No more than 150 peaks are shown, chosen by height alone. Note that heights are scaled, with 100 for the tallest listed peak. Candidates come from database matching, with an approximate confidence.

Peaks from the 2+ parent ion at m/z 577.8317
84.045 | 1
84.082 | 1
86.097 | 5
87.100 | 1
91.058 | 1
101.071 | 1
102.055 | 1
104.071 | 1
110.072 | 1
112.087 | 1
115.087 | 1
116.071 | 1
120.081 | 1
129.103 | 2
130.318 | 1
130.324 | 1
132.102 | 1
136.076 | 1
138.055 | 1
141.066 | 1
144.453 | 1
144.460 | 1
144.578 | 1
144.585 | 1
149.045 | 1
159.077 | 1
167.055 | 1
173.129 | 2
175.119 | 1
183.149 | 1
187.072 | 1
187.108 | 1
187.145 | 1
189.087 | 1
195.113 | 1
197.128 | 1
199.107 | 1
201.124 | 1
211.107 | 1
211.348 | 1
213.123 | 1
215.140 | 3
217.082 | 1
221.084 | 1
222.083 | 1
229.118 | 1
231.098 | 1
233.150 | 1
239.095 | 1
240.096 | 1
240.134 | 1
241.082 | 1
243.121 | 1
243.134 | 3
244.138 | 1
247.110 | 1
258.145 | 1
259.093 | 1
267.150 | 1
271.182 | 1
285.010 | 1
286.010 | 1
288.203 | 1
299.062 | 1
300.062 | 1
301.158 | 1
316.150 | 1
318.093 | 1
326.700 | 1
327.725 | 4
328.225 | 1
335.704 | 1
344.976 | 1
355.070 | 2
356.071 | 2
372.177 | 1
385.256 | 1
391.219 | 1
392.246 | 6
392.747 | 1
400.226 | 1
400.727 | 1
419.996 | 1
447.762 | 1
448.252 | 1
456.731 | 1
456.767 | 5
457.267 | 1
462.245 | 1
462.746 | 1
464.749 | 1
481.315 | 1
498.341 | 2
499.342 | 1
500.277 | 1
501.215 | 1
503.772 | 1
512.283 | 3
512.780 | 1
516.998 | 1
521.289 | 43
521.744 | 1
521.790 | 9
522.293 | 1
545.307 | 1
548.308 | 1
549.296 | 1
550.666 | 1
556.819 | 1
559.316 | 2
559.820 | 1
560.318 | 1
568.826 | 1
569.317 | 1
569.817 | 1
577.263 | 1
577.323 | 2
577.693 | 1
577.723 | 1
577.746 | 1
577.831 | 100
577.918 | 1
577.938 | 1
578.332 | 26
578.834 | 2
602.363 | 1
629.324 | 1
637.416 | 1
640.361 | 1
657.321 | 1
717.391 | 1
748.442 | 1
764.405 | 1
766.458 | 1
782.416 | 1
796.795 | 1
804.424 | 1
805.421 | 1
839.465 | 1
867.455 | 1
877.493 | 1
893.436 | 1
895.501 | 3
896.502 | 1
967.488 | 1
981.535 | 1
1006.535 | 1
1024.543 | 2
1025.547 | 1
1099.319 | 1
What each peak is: 84.05 [imm E-H2O], 86.10 [imm L/I], 87.10 [imm L/I M+1], 102.06 [imm E], 112.09 [imm R-NH3], 132.10 [y1], 215.14 [a2], 231.10 [int(EE-CO)], 241.08 [int(EE-H2O)], 243.13 [b2], 244.14 [b2 M+1], 259.09 [int(EE)], 288.20 [y2], 327.73 [y5²⁺], 328.23 [y5²⁺ M+1], 372.18 [b3], 392.25 [y6²⁺], 392.75 [y6²⁺ M+1], 447.76 [y7-H2O²⁺], 448.25 [y7-NH3²⁺], 456.77 [y7²⁺], 457.27 [y7²⁺ M+1], 481.32 [y4-NH3], 498.34 [y4], 499.34 [y4 M+1], 501.22 [b4], 503.77 [b8-NH3²⁺], 512.28 [b8²⁺], 521.29 [y8²⁺], 521.79 [y8²⁺ M+1], 522.29 [y8²⁺ M+2], 568.83 [precursor-H2O²⁺], 569.32 [precursor-NH3²⁺], 569.82 [precursor-NH3²⁺ M+1], 577.83 [precursor²⁺], 578.33 [precursor²⁺ M+1], 578.83 [precursor²⁺ M+2], 629.32 [a5], 637.42 [y5-NH3], 657.32 [b5], 766.46 [y6-NH3], 839.47 [a7], 867.46 [b7], 895.50 [y7-NH3], 896.50 [y7-NH3 M+1], 1006.54 [b8-NH3], 1024.54 [y8-NH3], 1025.55 [y8-NH3 M+1]
Putative peptide: IEEERPIRL
Estimated confidence: 99%
Theoretical neutral mass: 1153.6455 Da | Matched intensity: 82% | Bond coverage: 7 of 8 | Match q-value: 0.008 | From protein: Inositol 1,4,5-trisphosphate-gated calcium channel ITPR3 (ITPR3, Q14573) | Neutral mass: 1153.649 Da

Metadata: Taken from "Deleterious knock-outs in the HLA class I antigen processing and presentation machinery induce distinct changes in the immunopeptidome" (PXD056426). The sample was taken from Homo sapiens. Recorded for this sample: strain: HAP1; material: cultured cells; extract: HLA class I immunopeptides (W6/32 immunoprecipitation). Protease treatment was omitted before the peptides were measured. The instrument in this experiment was Q Exactive HF; ions were fragmented by HCD.